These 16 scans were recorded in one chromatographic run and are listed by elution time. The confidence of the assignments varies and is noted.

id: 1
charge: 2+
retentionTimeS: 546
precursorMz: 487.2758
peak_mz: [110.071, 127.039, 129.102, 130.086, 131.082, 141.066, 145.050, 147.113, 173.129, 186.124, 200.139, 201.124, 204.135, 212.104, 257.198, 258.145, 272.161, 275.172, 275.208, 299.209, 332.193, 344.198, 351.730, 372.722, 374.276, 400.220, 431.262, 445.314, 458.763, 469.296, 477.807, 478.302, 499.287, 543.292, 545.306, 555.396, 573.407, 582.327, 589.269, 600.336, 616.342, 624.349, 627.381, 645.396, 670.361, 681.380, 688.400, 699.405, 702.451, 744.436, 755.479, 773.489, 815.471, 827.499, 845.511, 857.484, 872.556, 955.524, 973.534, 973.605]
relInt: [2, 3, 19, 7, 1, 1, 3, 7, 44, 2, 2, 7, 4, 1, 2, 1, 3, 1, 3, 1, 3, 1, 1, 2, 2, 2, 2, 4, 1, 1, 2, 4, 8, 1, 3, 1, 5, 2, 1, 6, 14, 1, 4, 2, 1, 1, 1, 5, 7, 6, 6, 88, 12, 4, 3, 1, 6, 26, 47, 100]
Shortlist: {"GTAKANVGAGK": "very likely"}
PTMs: none
Elemental formula: C40H72N14O14
Monoisotopic mass: 972.5352 Da
Precursor mass error: +1.9 ppm
Share of listed intensity explained: 18%
Backbone bonds with an ion: 10 of 10
Neutral mass: 972.537 Da
Ion assignments: 129.102 [y1-H2O]; 130.086 [y1-NH3]; 131.082 [a2]; 141.066 [b2-H2O]; 147.113 [y1]; 186.124 [y2-H2O]; 204.135 [y2]; 212.104 [b3-H2O]; 258.145 [y3-NH3]; 275.172 [y3]; 332.193 [y4]; 372.722 [y8 2+]; 431.262 [y5]; 458.763 [y10 2+]; 543.292 [b6]; 545.306 [y6]; 616.342 [y7]; 624.349 [b7-H2O]; 744.436 [y8]; 815.471 [y9]

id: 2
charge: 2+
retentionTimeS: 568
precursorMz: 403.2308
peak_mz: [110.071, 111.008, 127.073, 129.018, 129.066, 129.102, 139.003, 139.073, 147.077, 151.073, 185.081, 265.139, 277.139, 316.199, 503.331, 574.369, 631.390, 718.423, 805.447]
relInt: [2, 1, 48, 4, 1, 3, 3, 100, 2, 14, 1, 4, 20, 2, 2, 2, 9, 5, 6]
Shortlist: {"SSGALRSK": "very likely"}
PTMs: none
Elemental formula: C32H60N12O12
Monoisotopic mass: 804.4454 Da
Precursor mass error: +2.1 ppm
Share of listed intensity explained: 11%
Backbone bonds with an ion: 4 of 7
Neutral mass: 804.447 Da
Ion assignments: 129.102 [y1-H2O]; 147.077 [a2]; 316.199 [y6 2+]; 503.331 [y4]; 574.369 [y5]; 631.390 [y6]; 718.423 [y7]

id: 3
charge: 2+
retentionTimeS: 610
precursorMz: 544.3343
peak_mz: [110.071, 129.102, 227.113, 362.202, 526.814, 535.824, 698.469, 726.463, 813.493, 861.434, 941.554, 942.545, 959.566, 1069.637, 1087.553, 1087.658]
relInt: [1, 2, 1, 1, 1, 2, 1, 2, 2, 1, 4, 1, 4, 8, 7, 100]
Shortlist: {"RIQKSISQK": "very likely"}
PTMs: none
Elemental formula: C46H86N16O14
Monoisotopic mass: 1086.6509 Da
Precursor mass error: +2.9 ppm
Share of listed intensity explained: 82%
Backbone bonds with an ion: 3 of 8
Neutral mass: 1086.654 Da
Ion assignments: 129.102 [y1-H2O]; 362.202 [y3]; 535.824 [prec-NH3 2+]; 698.469 [a6]; 726.463 [b6]; 813.493 [b7]; 941.554 [b8]; 1087.658 [prec]

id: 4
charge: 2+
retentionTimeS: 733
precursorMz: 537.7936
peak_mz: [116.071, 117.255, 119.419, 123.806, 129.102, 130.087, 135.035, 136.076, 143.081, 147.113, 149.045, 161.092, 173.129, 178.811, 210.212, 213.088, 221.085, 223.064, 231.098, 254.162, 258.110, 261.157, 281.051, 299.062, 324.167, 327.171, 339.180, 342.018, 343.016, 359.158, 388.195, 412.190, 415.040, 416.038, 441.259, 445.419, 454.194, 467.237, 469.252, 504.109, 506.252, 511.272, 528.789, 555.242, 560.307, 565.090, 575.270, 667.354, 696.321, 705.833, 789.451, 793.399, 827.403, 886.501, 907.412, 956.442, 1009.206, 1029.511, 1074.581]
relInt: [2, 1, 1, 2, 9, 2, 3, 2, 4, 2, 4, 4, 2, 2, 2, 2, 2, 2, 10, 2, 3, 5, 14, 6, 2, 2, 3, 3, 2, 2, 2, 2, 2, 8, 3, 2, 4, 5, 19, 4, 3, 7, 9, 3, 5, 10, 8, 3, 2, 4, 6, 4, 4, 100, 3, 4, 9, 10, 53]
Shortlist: {"STPTKGIENK": "near certain"}
PTMs: none
Elemental formula: C45H79N13O17
Monoisotopic mass: 1073.5717 Da
Precursor mass error: +0.9 ppm
Share of listed intensity explained: 49%
Backbone bonds with an ion: 5 of 9
Neutral mass: 1073.573 Da
Ion assignments: 129.102 [y1-H2O]; 130.087 [y1-NH3]; 147.113 [y1]; 161.092 [a2]; 261.157 [y2]; 528.789 [prec-H2O 2+]; 560.307 [y5]; 789.451 [y7]; 886.501 [y8]; 1074.581 [prec]

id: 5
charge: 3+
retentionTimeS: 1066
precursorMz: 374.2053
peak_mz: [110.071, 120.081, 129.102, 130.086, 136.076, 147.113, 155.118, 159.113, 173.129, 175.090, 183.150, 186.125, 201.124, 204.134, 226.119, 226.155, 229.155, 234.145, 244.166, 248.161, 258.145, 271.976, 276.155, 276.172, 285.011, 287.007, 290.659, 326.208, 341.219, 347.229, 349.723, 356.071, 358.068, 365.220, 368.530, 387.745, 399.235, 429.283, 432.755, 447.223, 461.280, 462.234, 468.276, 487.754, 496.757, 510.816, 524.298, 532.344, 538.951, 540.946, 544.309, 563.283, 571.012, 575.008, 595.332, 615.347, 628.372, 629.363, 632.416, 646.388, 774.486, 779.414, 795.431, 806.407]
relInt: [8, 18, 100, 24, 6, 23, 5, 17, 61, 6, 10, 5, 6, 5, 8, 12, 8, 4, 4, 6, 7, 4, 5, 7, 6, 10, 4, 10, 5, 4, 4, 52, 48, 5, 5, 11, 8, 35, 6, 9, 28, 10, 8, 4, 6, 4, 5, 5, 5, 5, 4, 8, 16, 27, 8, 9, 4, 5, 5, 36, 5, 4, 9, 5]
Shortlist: {"KVSDKTWEK": "very likely"}
PTMs: none
Elemental formula: C50H81N13O16
Monoisotopic mass: 1119.5924 Da
Precursor mass error: +1.5 ppm
Share of listed intensity explained: 25%
Backbone bonds with an ion: 7 of 8
Neutral mass: 1119.594 Da
Ion assignments: 129.102 [y1-H2O]; 130.086 [y1-NH3]; 147.113 [y1]; 258.145 [y2-H2O]; 276.155 [y2]; 368.530 [prec-NH3 3+]; 447.223 [y7 2+]; 462.234 [y3]; 487.754 [b8 2+]; 496.757 [y8 2+]; 563.283 [y4]; 806.407 [y6]

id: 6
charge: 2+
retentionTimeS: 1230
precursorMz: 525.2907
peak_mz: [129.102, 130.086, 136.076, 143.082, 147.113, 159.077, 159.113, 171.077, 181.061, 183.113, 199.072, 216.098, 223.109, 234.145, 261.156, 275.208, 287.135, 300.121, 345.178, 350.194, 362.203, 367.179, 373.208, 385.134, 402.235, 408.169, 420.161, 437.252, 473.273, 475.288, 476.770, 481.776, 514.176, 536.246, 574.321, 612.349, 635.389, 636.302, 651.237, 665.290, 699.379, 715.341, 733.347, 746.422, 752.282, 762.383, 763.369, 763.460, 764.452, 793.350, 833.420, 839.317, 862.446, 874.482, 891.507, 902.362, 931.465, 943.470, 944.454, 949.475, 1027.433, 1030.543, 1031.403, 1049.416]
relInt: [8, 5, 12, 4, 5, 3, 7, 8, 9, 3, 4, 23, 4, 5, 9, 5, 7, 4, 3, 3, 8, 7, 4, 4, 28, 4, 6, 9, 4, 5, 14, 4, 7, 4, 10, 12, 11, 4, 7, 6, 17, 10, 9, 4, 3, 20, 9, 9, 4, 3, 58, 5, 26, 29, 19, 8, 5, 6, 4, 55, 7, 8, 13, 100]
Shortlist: {"SAQQFNVKK": "very likely"}
PTMs: none
Elemental formula: C46H76N14O14
Monoisotopic mass: 1048.5665 Da
Precursor mass error: +0.3 ppm
Share of listed intensity explained: 14%
Backbone bonds with an ion: 6 of 8
Neutral mass: 1048.567 Da
Ion assignments: 129.102 [y1-H2O]; 130.086 [y1-NH3]; 147.113 [y1]; 159.077 [b2]; 275.208 [y2]; 287.135 [b3]; 481.776 [y8 2+]; 635.389 [y5]; 746.422 [y6-NH3]; 874.482 [y7-NH3]; 891.507 [y7]

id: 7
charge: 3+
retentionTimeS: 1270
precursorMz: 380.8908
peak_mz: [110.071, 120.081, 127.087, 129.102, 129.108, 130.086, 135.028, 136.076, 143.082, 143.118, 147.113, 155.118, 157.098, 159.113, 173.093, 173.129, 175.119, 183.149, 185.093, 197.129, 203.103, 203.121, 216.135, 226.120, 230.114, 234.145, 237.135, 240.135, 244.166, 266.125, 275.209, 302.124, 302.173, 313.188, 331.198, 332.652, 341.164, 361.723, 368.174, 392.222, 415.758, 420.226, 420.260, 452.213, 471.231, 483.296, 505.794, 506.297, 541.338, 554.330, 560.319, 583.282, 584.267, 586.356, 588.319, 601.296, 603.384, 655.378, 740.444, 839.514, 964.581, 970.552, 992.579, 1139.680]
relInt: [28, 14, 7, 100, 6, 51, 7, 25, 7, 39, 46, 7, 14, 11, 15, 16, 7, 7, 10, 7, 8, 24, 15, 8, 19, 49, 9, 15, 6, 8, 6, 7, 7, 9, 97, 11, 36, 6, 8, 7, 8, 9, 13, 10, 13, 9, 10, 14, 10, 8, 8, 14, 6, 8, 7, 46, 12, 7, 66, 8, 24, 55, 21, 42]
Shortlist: {"AVMVHQLSKK": "near certain"}
PTMs: none
Elemental formula: C50H89N15O13S
Monoisotopic mass: 1139.6485 Da
Precursor mass error: +1.8 ppm
Share of listed intensity explained: 37%
Backbone bonds with an ion: 6 of 9
Neutral mass: 1139.651 Da
Ion assignments: 110.071 [imm. H]; 129.102 [y1-H2O]; 130.086 [y1-NH3]; 143.118 [a2]; 147.113 [y1]; 275.209 [y2]; 361.723 [y6-H2O 2+]; 368.174 [internal MVH]; 420.260 [y7 2+]; 586.356 [y5-NH3]; 603.384 [y5]; 740.444 [y6]; 839.514 [y7]; 970.552 [y8]

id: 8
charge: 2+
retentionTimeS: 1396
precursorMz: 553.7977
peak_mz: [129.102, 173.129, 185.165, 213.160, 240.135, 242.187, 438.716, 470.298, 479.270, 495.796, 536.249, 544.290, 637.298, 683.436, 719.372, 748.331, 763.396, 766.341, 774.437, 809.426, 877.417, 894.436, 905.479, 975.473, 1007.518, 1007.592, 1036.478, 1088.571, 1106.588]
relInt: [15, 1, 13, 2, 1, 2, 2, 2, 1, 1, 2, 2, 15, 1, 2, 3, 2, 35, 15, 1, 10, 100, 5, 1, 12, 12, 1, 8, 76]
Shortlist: {"VIKETTREM": "near certain"}
PTMs: none
Elemental formula: C46H83N13O16S
Monoisotopic mass: 1105.5801 Da
Precursor mass error: +0.6 ppm
Share of listed intensity explained: 80%
Backbone bonds with an ion: 6 of 8
Neutral mass: 1105.581 Da
Ion assignments: 185.165 [a2]; 213.160 [b2]; 242.187 [internal IK]; 438.716 [y7-H2O 2+]; 470.298 [b4]; 479.270 [b8 2+]; 536.249 [y4]; 637.298 [y5]; 748.331 [y6-H2O]; 766.341 [y6]; 877.417 [y7-NH3]; 894.436 [y7]; 1007.518 [y8]; 1106.588 [prec]

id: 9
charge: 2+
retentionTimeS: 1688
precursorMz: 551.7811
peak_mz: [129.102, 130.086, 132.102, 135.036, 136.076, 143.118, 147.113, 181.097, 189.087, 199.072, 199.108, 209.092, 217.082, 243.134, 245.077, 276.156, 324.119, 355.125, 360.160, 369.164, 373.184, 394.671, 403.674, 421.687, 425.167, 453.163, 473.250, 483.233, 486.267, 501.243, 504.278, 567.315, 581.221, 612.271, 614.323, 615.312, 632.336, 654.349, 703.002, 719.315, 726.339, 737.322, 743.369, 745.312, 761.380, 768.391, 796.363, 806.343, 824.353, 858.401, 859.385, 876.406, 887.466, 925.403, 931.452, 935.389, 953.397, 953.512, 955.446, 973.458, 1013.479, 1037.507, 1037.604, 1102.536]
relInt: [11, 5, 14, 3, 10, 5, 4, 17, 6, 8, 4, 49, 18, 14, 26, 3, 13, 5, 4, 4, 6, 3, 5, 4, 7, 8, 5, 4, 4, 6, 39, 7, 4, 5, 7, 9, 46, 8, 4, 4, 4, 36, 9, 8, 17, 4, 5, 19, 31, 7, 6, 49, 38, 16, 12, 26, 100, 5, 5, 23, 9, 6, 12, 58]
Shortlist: {"SQHEVFVEK": "toss-up"}
Neutral mass: 1101.548 Da
Ion assignments: 129.102 [y1-H2O]; 130.086 [y1-NH3]; 147.113 [y1]; 199.072 [b2-NH3]; 276.156 [y2]; 504.278 [y4-H2O]; 887.466 [y7]

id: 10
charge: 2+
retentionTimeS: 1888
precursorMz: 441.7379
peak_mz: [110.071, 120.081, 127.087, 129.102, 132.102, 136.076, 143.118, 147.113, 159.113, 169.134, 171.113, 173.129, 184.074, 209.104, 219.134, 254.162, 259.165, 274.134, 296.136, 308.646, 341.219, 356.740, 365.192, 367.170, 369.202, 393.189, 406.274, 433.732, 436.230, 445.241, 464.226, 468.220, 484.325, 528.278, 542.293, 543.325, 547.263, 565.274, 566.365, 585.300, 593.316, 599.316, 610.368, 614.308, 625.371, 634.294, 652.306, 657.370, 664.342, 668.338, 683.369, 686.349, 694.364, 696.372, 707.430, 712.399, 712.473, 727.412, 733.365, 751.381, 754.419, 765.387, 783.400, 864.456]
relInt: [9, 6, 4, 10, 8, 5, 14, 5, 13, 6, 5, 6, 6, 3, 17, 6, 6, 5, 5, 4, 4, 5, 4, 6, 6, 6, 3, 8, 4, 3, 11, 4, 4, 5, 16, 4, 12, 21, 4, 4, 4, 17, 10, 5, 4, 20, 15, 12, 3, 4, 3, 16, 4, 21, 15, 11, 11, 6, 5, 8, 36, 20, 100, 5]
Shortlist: {"VPTGHATSL": "near certain"}
PTMs: none
Elemental formula: C38H63N11O13
Monoisotopic mass: 881.4607 Da
Precursor mass error: +0.6 ppm
Share of listed intensity explained: 40%
Backbone bonds with an ion: 6 of 8
Neutral mass: 881.461 Da
Ion assignments: 110.071 [imm. H]; 132.102 [y1]; 169.134 [a2]; 219.134 [y2]; 296.136 [internal TGH]; 367.170 [internal TGHA]; 393.189 [internal PTGH]; 464.226 [internal PTGHA]; 528.278 [y5]; 565.274 [internal PTGHAT]; 585.300 [y6]; 664.342 [b7]; 668.338 [y7-H2O]; 686.349 [y7]; 733.365 [b8-H2O]; 751.381 [b8]; 765.387 [y8-H2O]; 783.400 [y8]

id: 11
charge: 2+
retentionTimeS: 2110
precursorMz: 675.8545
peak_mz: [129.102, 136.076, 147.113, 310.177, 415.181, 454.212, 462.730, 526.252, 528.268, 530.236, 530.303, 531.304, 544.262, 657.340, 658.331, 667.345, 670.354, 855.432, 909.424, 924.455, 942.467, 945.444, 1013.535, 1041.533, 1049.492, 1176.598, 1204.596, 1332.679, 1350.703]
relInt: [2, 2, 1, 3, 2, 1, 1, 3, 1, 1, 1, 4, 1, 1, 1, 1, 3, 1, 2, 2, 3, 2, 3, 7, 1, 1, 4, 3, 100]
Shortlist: {"RVIGEDGQSVYK": "very likely"}
PTMs: none
Elemental formula: C58H95N17O20
Monoisotopic mass: 1349.6939 Da
Precursor mass error: +0.4 ppm
Share of listed intensity explained: 85%
Backbone bonds with an ion: 5 of 11
Neutral mass: 1349.694 Da
Ion assignments: 129.102 [y1-H2O]; 136.076 [imm. Y]; 147.113 [y1]; 310.177 [y2]; 454.212 [y8-H2O 2+]; 462.730 [b9-H2O 2+]; 667.345 [prec-NH3 2+]; 670.354 [b6]; 855.432 [b8]; 924.455 [b9-H2O]; 942.467 [b9]; 1013.535 [a10]; 1041.533 [b10]; 1176.598 [y11-H2O]; 1204.596 [b11]; 1350.703 [prec]

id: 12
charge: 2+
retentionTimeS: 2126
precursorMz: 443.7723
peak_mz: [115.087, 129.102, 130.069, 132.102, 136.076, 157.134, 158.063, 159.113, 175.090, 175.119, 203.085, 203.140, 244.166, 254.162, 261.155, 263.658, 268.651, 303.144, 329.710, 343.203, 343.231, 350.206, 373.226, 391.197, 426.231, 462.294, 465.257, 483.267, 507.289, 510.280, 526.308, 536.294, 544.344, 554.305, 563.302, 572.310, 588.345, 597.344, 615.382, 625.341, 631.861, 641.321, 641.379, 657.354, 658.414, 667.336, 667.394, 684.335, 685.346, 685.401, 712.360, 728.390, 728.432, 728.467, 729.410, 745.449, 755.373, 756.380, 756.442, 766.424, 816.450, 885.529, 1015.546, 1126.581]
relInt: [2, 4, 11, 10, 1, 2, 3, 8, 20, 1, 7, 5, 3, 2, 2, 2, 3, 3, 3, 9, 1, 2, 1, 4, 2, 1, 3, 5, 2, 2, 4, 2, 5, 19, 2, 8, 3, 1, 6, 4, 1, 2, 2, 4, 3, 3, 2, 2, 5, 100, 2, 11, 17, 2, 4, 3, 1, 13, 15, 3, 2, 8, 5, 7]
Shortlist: {"GTLAVVAQK": "likely", "SAIANVAKI": "long shot"}
More than one sequence is compatible with the scan.
Neutral mass: 885.530 Da
Ion assignments for the first candidate: 129.102 [y1-H2O]; 244.166 [a3]; 343.203 [b4]; 544.344 [y5]; 615.382 [y6]; 728.467 [y7]

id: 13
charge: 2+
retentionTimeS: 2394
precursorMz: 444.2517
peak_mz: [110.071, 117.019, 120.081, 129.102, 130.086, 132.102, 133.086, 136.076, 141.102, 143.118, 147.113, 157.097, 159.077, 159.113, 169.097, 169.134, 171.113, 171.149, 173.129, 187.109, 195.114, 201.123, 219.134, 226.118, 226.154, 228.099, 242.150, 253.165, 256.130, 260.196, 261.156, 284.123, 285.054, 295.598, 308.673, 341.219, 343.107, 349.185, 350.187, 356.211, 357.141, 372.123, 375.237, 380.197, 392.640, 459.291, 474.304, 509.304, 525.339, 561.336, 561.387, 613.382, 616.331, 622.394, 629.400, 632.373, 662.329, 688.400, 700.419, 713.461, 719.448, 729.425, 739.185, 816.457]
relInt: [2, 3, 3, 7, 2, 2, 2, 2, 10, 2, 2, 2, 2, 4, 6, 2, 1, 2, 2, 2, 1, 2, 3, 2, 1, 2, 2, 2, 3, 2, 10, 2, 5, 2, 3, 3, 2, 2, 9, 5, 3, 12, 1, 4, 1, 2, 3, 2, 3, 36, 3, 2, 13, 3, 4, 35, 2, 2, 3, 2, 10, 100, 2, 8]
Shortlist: {"ASPASVRSL": "near certain"}
PTMs: none
Elemental formula: C37H66N12O13
Monoisotopic mass: 886.4872 Da
Precursor mass error: +1.8 ppm
Share of listed intensity explained: 59%
Backbone bonds with an ion: 8 of 8
Neutral mass: 886.489 Da
Ion assignments: 132.102 [y1]; 141.102 [internal PA-CO]; 159.077 [b2]; 159.113 [internal SV-CO]; 169.097 [internal PA]; 187.109 [internal SV]; 201.123 [y2-H2O]; 219.134 [y2]; 256.130 [b3]; 356.211 [y7-H2O 2+]; 375.237 [y3]; 474.304 [y4]; 561.336 [y5]; 632.373 [y6]; 729.425 [y7]; 816.457 [y8]

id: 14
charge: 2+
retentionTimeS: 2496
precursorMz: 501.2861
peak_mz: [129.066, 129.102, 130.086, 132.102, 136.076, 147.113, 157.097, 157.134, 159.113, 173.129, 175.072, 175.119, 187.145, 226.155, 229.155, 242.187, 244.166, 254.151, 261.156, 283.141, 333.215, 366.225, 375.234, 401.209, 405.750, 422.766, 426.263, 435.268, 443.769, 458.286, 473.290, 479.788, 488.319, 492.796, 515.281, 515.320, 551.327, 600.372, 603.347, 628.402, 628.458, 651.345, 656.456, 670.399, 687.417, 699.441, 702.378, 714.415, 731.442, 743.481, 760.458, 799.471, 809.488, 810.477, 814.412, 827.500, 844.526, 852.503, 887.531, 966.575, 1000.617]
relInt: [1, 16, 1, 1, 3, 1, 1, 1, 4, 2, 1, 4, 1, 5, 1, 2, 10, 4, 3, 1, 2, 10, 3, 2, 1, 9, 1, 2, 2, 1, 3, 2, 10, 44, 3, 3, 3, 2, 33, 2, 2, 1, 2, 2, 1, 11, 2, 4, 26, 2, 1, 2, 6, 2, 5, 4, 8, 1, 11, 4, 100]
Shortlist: {"SSQALGTIPK": "very likely"}
PTMs: none
Elemental formula: C43H76N12O15
Monoisotopic mass: 1000.5553 Da
Precursor mass error: +2.3 ppm
Share of listed intensity explained: 16%
Backbone bonds with an ion: 6 of 9
Neutral mass: 1000.558 Da
Ion assignments: 129.102 [y1-H2O]; 130.086 [y1-NH3]; 147.113 [y1]; 175.072 [b2]; 226.155 [y2-H2O]; 244.166 [y2]; 515.320 [y5]; 628.402 [y6]; 699.441 [y7]; 809.488 [y8-H2O]; 810.477 [y8-NH3]; 827.500 [y8]
Another precursor seems to contribute: GTIKDIVTR/2 at m/z 501.80, with 175.119 [y1]; 375.234 [y3]; 488.319 [y4]; 515.281 [b5]; 603.347 [y5]; 731.442 [y6]; 844.526 [y7]

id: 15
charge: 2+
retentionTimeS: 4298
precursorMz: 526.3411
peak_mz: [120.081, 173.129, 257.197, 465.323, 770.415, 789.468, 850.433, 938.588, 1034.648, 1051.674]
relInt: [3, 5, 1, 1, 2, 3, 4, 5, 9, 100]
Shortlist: {"NPRLLRVAL": "toss-up"}
Neutral mass: 1050.668 Da
Ion assignments: 1051.674 [prec]

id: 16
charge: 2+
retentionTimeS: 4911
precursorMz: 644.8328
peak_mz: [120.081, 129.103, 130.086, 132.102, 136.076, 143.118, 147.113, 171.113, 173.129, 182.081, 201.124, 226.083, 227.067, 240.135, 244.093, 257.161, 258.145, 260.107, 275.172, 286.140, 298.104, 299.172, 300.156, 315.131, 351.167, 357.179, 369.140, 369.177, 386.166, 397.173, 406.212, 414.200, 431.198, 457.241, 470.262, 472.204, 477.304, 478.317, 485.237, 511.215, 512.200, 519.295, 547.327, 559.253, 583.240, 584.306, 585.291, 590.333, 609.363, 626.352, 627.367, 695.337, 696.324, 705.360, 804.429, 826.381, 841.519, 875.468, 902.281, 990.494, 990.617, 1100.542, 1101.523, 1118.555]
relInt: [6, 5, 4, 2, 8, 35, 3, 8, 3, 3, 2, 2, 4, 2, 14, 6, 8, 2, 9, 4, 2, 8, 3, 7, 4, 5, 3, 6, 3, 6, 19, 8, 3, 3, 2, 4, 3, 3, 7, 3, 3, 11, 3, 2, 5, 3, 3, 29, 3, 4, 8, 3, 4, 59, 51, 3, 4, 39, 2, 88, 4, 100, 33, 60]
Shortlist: {"AVQDAVDALMQK": "near certain"}
PTMs: none
Elemental formula: C54H93N15O19S
Monoisotopic mass: 1287.6493 Da
Precursor mass error: +1.4 ppm
Share of listed intensity explained: 85%
Backbone bonds with an ion: 10 of 11
Neutral mass: 1287.651 Da
Ion assignments: 129.103 [y1-H2O]; 130.086 [y1-NH3]; 143.118 [a2]; 147.113 [y1]; 171.113 [b2]; 244.093 [internal QD]; 257.161 [y2-H2O]; 258.145 [y2-NH3]; 260.107 [internal MQ]; 275.172 [y2]; 286.140 [internal DAV]; 299.172 [b3]; 300.156 [internal DAL]; 315.131 [internal QDA]; 357.179 [internal AVDA]; 397.173 [b4-NH3]; 406.212 [y3]; 414.200 [b4]; 431.198 [internal DALM]; 457.241 [a5]; 485.237 [b5]; 519.295 [y4]; 584.306 [b6]; 590.333 [y5]; 705.360 [y6]; 804.429 [y7]; 875.468 [y8]; 990.494 [y9]; 1100.542 [y10-H2O]; 1101.523 [y10-NH3]; 1118.555 [y10]

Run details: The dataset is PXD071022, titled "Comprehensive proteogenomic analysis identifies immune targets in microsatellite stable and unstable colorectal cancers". Source species: Homo sapiens. The peptides were analyzed without enzymatic digestion. Instrument | Orbitrap Ascend.